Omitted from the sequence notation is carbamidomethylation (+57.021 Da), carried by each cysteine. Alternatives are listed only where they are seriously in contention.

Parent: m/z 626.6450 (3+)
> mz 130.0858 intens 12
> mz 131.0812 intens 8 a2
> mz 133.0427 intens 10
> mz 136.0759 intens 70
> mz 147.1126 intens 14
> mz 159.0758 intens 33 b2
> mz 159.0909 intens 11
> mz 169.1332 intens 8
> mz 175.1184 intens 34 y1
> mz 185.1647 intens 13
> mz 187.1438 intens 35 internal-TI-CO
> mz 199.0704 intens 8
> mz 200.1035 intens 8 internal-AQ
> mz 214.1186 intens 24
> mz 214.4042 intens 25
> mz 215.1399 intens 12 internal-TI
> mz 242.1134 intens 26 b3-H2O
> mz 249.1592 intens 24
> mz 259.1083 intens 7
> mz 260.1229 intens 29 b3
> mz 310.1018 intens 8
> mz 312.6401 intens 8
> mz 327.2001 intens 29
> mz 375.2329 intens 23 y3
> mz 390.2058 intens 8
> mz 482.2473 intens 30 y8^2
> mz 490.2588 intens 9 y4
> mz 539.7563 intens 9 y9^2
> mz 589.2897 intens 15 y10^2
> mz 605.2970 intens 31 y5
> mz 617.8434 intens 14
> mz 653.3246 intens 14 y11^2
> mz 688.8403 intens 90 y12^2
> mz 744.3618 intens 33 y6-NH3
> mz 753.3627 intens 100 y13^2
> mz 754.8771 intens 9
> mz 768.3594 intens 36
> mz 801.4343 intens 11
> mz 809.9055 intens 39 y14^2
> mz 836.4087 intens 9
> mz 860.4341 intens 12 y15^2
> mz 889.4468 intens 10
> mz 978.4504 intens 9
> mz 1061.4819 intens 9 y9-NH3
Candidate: TGTIEAQVDTTRDDISR (prob. 0.99)
Mods: none
Monoisotopic mass: 1876.9126 Da
Cleavages seen: 12 of 16
Order taken from the database: T1-G2, T10-R12, I15-S16

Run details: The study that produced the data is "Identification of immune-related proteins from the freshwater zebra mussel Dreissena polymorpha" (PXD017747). Source organism: Dreissena polymorpha. Digestion of the proteins employed trypsin. The experiment used Q Exactive HF as its mass spectrometer.